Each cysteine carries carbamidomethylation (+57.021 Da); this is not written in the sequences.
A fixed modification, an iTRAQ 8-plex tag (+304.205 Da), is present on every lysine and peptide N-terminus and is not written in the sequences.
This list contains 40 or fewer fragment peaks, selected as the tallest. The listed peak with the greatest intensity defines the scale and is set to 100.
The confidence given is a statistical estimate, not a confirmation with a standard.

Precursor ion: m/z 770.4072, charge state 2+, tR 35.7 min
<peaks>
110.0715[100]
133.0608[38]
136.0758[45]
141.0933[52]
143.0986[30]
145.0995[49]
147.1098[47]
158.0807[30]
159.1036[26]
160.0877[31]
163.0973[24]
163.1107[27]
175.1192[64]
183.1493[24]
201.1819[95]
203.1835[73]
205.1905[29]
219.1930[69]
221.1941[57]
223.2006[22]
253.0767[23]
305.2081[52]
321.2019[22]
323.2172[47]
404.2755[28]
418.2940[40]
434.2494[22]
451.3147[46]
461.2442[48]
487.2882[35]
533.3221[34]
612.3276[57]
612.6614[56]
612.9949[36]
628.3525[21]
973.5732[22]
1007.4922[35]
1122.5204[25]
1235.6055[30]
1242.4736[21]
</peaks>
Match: IDGQFVDATGGR [70%]
Observed mass: 1538.800 Da
Peak identities:
<peaks>
110.0715[100] (unassigned)
133.0608[38] (unassigned)
136.0758[45] (unassigned)
141.0933[52] (unassigned)
143.0986[30] (unassigned)
145.0995[49] (unassigned)
147.1098[47] (unassigned)
158.0807[30] (unassigned)
159.1036[26] (unassigned)
160.0877[31] (unassigned)
163.0973[24] (unassigned)
163.1107[27] (unassigned)
175.1192[64] (y1)
183.1493[24] (unassigned)
201.1819[95] (unassigned)
203.1835[73] (unassigned)
205.1905[29] (unassigned)
219.1930[69] (unassigned)
221.1941[57] (unassigned)
223.2006[22] (unassigned)
253.0767[23] (unassigned)
305.2081[52] (unassigned)
321.2019[22] (unassigned)
323.2172[47] (unassigned)
404.2755[28] (unassigned)
418.2940[40] (b1)
434.2494[22] (unassigned)
451.3147[46] (unassigned)
461.2442[48] (y5)
487.2882[35] (unassigned)
533.3221[34] (b2)
612.3276[57] (unassigned)
612.6614[56] (unassigned)
612.9949[36] (unassigned)
628.3525[21] (unassigned)
973.5732[22] (unassigned)
1007.4922[35] (y10)
1122.5204[25] (y11)
1235.6055[30] (unassigned)
1242.4736[21] (unassigned)
</peaks>

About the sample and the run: Sampled organism(s): Penaeus vannamei. Sample conditions: material: hepatopancreas; treatment: white spot syndrome virus infection; time: 12 h post infection. Protease used: trypsin. The instrument in this experiment was Q Exactive HF.